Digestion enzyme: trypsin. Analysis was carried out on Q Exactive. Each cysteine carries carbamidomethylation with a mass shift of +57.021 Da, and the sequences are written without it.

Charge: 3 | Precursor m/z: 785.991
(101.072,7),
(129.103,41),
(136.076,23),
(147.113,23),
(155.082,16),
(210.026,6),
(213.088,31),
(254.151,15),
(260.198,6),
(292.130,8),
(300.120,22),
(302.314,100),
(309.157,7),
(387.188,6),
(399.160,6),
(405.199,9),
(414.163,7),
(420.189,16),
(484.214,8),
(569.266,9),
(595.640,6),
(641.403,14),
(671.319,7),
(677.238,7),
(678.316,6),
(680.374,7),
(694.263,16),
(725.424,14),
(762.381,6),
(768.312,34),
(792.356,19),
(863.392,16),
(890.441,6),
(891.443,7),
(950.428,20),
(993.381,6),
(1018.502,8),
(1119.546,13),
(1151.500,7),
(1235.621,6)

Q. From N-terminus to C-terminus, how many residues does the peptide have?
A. Length: 21 residues.

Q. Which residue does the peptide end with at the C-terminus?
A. That is lysine (K).

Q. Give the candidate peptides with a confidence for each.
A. AGYQCNPDSPDSNSANCIEEK - firm, 99%

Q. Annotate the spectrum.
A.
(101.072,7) a2,
(129.103,41) y1-H2O,
(136.076,23) immonium Y,
(147.113,23) y1,
(155.082,16) ?,
(210.026,6) ?,
(213.088,31) ?,
(254.151,15) ?,
(260.198,6) ?,
(292.130,8) b3,
(300.120,22) PDS internal,
(302.314,100) ?,
(309.157,7) ?,
(387.188,6) y3-H2O,
(399.160,6) ?,
(405.199,9) y3,
(414.163,7) NPDS internal,
(420.189,16) b4,
(484.214,8) ?,
(569.266,9) ?,
(595.640,6) ?,
(641.403,14) ?,
(671.319,7) ?,
(677.238,7) b6-NH3,
(678.316,6) y5,
(680.374,7) ?,
(694.263,16) b6,
(725.424,14) ?,
(762.381,6) ?,
(768.312,34) ?,
(792.356,19) y6,
(863.392,16) y7,
(890.441,6) ?,
(891.443,7) ?,
(950.428,20) y8,
(993.381,6) b9,
(1018.502,8) ?,
(1119.546,13) ?,
(1151.500,7) y10,
(1235.621,6) ?

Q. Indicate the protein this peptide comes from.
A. Serglycin (SRGN, A0AAF6DMB7), residues 32 to 52.

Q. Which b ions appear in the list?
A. b3, b4, b6 and b9.

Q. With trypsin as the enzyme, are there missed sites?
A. Count: 0.